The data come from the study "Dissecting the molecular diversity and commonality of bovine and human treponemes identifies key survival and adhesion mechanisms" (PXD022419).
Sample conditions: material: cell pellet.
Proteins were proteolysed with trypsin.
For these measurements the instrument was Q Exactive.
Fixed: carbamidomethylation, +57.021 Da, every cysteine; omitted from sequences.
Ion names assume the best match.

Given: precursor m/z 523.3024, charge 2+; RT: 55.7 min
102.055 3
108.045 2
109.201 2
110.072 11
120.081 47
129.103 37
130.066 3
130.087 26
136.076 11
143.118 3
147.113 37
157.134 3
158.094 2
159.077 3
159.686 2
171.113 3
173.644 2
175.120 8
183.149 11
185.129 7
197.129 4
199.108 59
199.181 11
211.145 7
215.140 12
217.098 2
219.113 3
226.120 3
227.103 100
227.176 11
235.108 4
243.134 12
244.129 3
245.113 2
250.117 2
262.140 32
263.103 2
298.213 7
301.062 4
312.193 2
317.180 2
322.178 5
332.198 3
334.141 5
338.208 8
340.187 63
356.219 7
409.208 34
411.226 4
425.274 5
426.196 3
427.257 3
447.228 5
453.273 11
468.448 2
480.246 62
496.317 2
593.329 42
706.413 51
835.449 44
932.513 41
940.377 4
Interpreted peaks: 147.11 is y1; 262.14 is y2; 409.21 is y3; 480.25 is y4; 593.33 is y5; 706.41 is y6; 835.45 is y7; 932.51 is y8; 211.15 is b2; 340.19 is b3; 453.27 is b4; 129.10 is y1-H2O; 130.09 is y1-NH3; 244.13 is y2-H2O; 245.11 is y2-NH3; 322.18 is b3-H2O; 183.15 is a2; 312.19 is a3; 425.27 is a4; 157.13 is internal-IA-CO; 185.13 is internal-IA; 199.11 is internal-PE-CO; 199.18 is internal-II-CO; 215.14 is internal-EI-CO; 219.11 is internal-AF; 227.10 is internal-PE; 227.18 is internal-II; 235.11 is internal-FD-CO; 243.13 is internal-EI; 263.10 is internal-FD; 298.21 is internal-IIA; 332.20 is internal-IAF; 334.14 is internal-AFD; 338.21 is internal-EII-H2O; 356.22 is internal-EII; 427.26 is internal-EIIA; 102.06 is Imm-E; 120.08 is Imm-F
Candidate peptides:
* IPEIIAFDK (0.99)
Modified residues: none; Molecular formula: C50H80N10O14; Share of listed intensity explained: 90%; Backbone bonds with an ion: 8 of 8; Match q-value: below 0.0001; Measured neutral mass: 1044.590 Da; Residues the ladder does not order: none